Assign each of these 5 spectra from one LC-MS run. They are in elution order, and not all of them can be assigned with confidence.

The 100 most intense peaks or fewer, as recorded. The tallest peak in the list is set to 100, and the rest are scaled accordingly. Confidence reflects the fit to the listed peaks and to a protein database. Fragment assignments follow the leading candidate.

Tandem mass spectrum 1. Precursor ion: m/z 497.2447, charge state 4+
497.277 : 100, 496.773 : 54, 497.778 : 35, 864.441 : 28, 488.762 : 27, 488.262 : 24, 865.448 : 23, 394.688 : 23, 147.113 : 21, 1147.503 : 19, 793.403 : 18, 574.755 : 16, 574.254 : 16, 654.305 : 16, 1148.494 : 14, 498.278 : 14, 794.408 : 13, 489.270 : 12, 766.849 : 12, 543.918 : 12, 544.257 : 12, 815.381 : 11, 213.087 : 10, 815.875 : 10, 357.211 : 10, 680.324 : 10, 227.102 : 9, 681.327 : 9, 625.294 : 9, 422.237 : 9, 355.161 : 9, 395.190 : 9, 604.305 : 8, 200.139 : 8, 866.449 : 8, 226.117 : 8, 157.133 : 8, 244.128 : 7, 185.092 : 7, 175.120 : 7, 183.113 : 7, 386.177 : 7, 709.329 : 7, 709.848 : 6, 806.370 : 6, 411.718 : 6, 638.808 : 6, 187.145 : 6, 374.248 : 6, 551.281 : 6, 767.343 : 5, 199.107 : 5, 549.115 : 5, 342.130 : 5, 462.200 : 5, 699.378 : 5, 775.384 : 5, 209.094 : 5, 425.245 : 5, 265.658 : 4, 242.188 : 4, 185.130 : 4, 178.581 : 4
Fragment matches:
147.113,y1
374.248,y3
604.305,y5
806.370,y6
1147.503,y9
574.254,y9^2
709.329,y12^2
766.849,y13^2
815.381,y14^2
543.918,y14^3
242.188,b2
357.211,b3
200.139,y2-H2O
394.688,y6-H2O^2
551.281,b5-H2O
411.718,b8-NH3^2
342.130,int. PED
355.161,int. PDAA
395.190,y6-H2O^2 iso1
544.257,y14^3 iso1
574.755,y9^2 iso1
Putative peptide: IKDPDAAKPEDW[Oxidation]DDRAK
Probability correct: 0.75
Other candidates: none close

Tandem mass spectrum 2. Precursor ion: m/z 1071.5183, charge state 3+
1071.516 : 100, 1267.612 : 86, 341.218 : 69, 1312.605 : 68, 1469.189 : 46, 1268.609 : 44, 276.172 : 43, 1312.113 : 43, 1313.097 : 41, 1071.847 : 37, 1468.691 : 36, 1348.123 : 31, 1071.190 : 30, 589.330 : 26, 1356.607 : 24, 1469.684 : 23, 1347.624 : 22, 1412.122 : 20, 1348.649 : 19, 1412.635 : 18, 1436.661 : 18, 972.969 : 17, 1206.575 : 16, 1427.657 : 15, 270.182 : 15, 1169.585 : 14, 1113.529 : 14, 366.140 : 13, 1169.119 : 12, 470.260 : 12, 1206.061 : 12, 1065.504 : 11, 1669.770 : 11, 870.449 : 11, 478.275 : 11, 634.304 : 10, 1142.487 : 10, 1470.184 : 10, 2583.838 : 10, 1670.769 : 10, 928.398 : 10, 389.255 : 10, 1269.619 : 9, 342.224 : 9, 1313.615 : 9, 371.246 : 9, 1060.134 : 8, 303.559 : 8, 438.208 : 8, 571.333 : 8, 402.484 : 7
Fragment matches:
341.218,y3
478.275,y4
870.449,y7
1113.529,y9
1267.612,y11
634.304,y11^2
1206.061,y21^2
1312.113,y23^2
1347.624,y24^2
1412.122,y25^2
1468.691,y26^2
276.172,b2
389.255,b3
589.330,b5
972.969,b17^2
371.246,b3-H2O
571.333,b5-H2O
1427.657,b25-NH3^2
1065.504,parent-NH3^3
342.224,y3 iso1
1268.609,y11 iso1
1269.619,y11 iso2
1312.605,y23^2 iso1
1313.097,y23^2 iso2
1348.123,y24^2 iso1
1412.635,y25^2 iso1
1469.189,y26^2 iso1
1469.684,y26^2 iso2
1470.184,y26^2 iso3
Putative peptide: FKLEAPDADELPRAEFDPGQDTYQHPPK at M+1
Probability correct: 0.90
Other candidates: none close
Elemental formula: C144H211N37O47

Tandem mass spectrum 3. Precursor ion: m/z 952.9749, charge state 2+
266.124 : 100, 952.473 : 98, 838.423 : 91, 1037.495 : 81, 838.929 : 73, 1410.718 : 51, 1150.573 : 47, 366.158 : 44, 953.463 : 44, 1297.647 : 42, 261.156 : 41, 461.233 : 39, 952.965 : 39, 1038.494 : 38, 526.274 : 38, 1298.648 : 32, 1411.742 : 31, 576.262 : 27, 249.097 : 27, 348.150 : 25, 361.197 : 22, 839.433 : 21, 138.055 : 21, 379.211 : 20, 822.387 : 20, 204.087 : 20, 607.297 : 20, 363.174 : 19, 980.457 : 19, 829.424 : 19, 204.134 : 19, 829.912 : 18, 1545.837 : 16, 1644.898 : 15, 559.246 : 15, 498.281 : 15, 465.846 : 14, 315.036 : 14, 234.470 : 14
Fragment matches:
204.134,y2
261.156,y3
461.233,y5
576.262,y6
822.387,y8
980.457,y10
1037.495,y11
1150.573,y12
1297.647,y13
1410.718,y14
838.423,y16^2
366.158,b3
607.297,b5
829.424,y16-H2O^2
829.912,y16-NH3^2
348.150,b3-H2O
952.473,parent^2
266.124,int. HQ
363.174,int. PHQ
526.274,int. HQLF
838.929,y16^2 iso1
839.433,y16^2 iso2
1038.494,y11 iso1
1298.648,y13 iso1
Putative peptide: MPHQLFIGGTFVDAEGGK at M+1
Probability correct: 0.99
Other candidates: none close
Elemental formula: C86H130N22O25S

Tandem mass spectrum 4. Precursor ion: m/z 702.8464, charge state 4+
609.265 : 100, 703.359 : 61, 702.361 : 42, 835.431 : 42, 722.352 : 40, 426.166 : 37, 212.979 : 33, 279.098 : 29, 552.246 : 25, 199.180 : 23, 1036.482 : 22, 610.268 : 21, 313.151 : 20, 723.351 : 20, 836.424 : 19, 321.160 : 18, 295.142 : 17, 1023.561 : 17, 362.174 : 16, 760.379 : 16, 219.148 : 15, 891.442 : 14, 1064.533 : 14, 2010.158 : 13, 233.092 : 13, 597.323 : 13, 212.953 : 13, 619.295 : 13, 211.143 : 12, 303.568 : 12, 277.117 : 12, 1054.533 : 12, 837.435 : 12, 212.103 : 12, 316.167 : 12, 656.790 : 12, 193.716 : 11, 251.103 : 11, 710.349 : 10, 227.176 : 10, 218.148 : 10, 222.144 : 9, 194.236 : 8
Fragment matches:
321.160,y2
552.246,y5
609.265,y6
722.352,y7
835.431,y8
279.098,b2
426.166,b3
251.103,a2
199.180,int. LI-CO
212.103,int. PN
227.176,int. LI
277.117,int. FE
295.142,int. PNT-H2O
313.151,int. PNT
362.174,int. DFV
610.268,y6 iso1
723.351,y7 iso1
Putative peptide: YDFVFEYPRPVM[Oxidation]PNTVLIGGSSC[Propionamide]K at M+2
Probability correct: 0.85
Other candidates: none close
Elemental formula: C128H192N30O37S2

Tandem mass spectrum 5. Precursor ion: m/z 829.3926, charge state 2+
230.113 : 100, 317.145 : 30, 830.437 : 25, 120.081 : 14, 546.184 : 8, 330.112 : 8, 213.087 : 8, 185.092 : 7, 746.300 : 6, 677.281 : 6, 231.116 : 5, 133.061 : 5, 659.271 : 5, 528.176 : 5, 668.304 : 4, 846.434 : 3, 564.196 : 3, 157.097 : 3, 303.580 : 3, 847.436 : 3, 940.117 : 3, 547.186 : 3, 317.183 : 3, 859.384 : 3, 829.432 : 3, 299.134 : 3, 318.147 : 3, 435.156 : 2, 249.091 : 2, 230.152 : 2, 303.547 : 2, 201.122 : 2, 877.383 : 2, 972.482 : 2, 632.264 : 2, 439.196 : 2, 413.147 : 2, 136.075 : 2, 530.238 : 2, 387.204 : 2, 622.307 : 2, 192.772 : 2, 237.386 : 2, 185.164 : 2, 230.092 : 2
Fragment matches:
133.061,y1
230.113,y2
317.145,y3
668.304,y6
564.196,b5
677.281,b6
213.087,y2-NH3
299.134,y3-H2O
330.112,b3-H2O
546.184,b5-H2O
659.271,b6-H2O
859.384,b8-H2O
157.097,int. SP-CO
185.092,int. SP
201.122,int. IS
249.091,int. M[Oxidation]T
435.156,int. AM[Oxidation]TD
439.196,int. FGFS
120.081,Imm-F
231.116,y2 iso1
318.147,y3 iso1
547.186,b5-H2O iso1
Putative peptide: EAM[Oxidation]TDIISLFGFSPN
Probability correct: 0.99
Other candidates: none close
Elemental formula: C74H112N16O25S

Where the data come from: Sample from Bos taurus. Recorded for this sample: strain: German Holstein; material: kidney cortex and medulla; medium: total mixed ration, 15% crude protein. Digestion protease: trypsin. Recorded on Q Exactive HF.